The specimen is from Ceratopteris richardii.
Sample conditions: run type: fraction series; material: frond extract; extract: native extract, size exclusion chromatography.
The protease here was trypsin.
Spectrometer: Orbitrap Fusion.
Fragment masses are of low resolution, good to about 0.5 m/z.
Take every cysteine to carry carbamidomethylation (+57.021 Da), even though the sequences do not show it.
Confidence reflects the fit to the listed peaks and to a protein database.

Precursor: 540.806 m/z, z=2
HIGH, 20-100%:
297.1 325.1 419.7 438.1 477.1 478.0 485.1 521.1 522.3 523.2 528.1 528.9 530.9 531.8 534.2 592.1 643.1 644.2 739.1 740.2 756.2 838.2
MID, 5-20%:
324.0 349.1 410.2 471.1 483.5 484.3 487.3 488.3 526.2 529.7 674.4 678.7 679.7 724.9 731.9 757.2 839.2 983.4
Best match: PGGLLTGPPSGK (confidence 65%); other (confidence 35%)
Peak annotations:
  297.1 a4
  325.1 b4
  410.2 a5
  438.1 b5
  485.1 y5
  521.1 b6-H2O
  531.8 precursor-H2O++
  643.1 y7
  644.2 y7 isotope
  756.2 y8
  757.2 y8 isotope
  983.4 y11